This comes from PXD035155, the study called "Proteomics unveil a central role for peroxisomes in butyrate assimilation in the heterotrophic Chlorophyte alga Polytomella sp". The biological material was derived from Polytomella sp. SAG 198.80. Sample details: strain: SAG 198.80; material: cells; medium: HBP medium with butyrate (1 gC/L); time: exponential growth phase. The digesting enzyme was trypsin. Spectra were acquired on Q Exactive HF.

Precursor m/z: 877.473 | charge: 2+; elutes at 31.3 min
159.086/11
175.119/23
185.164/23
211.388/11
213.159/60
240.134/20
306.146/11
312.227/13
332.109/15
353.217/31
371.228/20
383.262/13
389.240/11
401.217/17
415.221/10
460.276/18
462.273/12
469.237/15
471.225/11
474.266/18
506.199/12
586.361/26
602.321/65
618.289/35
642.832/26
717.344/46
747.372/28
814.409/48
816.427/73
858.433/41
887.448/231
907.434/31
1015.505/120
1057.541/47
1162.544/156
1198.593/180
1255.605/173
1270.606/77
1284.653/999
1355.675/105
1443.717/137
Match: VLVSAPSNVAVDQLADR
Estimated probability: 0.99
Monoisotopic mass: 1752.9370 Da
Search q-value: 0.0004
Residues the ladder does not order: V1-L2, P6-V9, L14-D16
Ion assignments: y12+ (1284.653), y8+ (887.448), y13+ (1355.675), y7+ (816.427), y5+ (602.321), b2+ (213.159), y6+ (717.344), y12++ (642.832), y1+ (175.119), a2+ (185.164), internal-LVSA (371.228), y4+ (474.266), internal-PSNVA (469.237), b3+ (312.227)